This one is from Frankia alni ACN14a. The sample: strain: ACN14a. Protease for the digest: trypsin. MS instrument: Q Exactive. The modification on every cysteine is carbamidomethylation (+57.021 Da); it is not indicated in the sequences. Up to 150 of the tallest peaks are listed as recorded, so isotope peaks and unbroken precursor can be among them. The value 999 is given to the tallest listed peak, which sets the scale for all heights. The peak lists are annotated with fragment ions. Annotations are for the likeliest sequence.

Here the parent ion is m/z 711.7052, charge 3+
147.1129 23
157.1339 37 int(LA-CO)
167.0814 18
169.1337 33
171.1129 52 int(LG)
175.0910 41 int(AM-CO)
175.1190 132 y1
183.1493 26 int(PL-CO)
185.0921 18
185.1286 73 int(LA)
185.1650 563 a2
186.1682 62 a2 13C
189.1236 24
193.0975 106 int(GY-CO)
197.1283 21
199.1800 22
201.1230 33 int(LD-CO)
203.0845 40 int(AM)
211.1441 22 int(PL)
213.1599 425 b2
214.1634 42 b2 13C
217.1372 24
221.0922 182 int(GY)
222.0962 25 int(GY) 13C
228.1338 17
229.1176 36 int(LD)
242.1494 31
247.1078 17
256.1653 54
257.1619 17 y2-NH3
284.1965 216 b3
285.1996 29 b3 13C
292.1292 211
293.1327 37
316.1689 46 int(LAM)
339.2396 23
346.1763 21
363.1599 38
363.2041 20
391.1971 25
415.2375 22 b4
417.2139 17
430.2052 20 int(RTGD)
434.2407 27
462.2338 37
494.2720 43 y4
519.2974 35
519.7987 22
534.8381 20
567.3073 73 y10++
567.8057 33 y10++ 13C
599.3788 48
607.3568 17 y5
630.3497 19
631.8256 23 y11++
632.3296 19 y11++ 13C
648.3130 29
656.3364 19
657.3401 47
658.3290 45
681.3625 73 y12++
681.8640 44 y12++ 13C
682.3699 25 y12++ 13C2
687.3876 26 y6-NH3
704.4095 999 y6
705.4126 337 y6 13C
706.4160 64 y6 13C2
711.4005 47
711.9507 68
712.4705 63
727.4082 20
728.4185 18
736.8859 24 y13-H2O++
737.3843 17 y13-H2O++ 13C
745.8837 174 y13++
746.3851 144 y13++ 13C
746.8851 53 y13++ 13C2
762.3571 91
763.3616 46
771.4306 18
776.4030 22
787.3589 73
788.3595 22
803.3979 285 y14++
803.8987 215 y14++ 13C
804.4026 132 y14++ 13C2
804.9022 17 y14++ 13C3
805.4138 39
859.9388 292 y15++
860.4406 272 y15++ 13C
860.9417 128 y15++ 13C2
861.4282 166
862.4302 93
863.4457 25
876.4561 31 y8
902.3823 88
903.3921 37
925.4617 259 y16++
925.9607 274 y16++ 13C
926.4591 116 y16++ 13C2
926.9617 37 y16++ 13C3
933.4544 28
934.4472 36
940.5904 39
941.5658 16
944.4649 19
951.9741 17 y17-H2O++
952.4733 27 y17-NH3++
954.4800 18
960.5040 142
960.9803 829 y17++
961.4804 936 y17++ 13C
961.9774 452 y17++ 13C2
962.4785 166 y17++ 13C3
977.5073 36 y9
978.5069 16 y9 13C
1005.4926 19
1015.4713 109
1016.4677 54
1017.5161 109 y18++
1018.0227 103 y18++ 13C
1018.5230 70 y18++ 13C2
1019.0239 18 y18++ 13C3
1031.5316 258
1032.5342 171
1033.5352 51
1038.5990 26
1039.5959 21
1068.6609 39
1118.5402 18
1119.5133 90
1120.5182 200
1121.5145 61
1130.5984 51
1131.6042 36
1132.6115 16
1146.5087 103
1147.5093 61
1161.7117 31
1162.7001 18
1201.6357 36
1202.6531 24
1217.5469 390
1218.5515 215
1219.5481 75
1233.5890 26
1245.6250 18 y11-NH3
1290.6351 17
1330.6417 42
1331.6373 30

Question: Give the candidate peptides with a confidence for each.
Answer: VLAMLDEVERTGDPLGYVR, probability 0.99

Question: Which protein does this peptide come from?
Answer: Putative citrate synthase 2 (FRAAL0109, Q0RUF1), residues 217 to 235.

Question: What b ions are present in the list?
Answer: b2, b3 and b4.

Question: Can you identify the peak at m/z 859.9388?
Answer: The ion y15++ accounts for m/z 859.9388: the last 15 residues (LDEVERTGDPLGYVR), charge 2+.